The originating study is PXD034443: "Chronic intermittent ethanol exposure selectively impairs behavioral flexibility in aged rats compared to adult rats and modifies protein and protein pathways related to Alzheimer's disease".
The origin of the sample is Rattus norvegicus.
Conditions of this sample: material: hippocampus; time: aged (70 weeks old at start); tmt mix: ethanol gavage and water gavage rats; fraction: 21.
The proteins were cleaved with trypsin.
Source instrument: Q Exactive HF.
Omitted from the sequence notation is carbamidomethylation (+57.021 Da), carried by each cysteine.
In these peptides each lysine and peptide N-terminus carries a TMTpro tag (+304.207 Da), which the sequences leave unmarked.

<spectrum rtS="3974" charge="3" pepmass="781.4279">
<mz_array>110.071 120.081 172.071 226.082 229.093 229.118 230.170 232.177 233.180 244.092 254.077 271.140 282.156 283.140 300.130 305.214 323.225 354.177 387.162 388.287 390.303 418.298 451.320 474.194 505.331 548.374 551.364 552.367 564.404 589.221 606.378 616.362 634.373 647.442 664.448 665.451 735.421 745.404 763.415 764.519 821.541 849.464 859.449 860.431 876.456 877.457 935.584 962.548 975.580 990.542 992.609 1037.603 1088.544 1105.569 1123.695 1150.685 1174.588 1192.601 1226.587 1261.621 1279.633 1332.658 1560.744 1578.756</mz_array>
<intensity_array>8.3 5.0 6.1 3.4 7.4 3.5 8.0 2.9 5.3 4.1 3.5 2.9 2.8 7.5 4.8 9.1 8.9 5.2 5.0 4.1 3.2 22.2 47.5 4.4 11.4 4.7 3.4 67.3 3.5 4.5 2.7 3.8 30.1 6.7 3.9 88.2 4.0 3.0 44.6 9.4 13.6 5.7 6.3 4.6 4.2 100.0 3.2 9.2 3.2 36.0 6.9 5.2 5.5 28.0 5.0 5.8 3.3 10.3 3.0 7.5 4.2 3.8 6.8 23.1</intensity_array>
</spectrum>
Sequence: LSEENIDSSAGNGVLTK (high)
Modified residues: only the fixed ones | Precursor mass error: -0.1 ppm | Matched intensity: 86% | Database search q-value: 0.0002 | Source protein: RAB11-binding protein RELCH (Relch, A0A8I5ZRA1) | Species: Rattus norvegicus | Observed mass: 2341.262 Da | Stretches of unproven order: none
What each peak is:
ion	m/z
y1	451.320
y2	552.367
y3	665.451
y4	764.519
y5	821.541
y6	935.584
y7	992.609
y9	1150.685
b1	418.298
b2	505.331
b3	634.373
b4	763.415
b5	877.457
b6	990.542
b7	1105.569
b8	1192.601
b9	1279.633
b13	1578.756
y3-H2O	647.442
y7-NH3	975.580
b3-H2O	616.362
b4-H2O	745.404
b5-H2O	859.449
b5-NH3	860.431
b7-NH3	1088.544
b8-H2O	1174.588
b9-H2O	1261.621
b10-H2O	1332.658
b13-H2O	1560.744
a1	390.303
a3	606.378
a4	735.421
a5	849.464
a6	962.548
internal-GN	172.071
internal-EN-H2O	226.082
internal-GNG	229.093
internal-ID	229.118
internal-EN	244.092
internal-NGV	271.140
internal-AGNG	300.130
tag ion	305.214